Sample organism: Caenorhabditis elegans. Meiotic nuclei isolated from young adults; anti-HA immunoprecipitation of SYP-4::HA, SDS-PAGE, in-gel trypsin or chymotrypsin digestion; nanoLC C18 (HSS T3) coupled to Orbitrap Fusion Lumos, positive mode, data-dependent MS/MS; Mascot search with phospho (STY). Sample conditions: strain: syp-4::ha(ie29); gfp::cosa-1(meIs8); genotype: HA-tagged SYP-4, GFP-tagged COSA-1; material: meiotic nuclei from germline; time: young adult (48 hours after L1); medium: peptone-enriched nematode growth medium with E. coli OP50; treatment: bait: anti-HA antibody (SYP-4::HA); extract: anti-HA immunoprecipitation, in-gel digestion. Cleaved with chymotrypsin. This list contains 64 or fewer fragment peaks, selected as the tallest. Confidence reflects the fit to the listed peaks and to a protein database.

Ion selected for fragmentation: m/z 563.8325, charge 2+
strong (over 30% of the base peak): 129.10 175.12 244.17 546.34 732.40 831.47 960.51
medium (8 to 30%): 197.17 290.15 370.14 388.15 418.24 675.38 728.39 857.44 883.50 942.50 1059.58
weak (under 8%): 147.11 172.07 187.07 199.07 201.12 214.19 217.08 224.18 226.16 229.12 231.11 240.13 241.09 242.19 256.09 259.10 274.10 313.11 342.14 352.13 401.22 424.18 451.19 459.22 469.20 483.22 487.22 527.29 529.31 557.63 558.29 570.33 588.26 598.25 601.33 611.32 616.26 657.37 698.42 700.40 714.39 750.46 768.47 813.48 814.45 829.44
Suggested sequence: GGAKGGVKIDPK, 85% / another sequence or form, 15%
Calculated monoisotopic mass: 1125.6506 Da; Precursor error: -0.1 ppm; Neutral mass: 1125.650 Da; Order not fixed by the main ion series: G1-K4, G5-V7, K8-I9
Interpreted peaks: y1-H2O = 129.10, y1 = 147.11, y2-H2O = 226.16, y2 = 244.17, b7 = 527.29, b9-H2O = 750.46, b9 = 768.47, y8 = 813.48, b10 = 883.50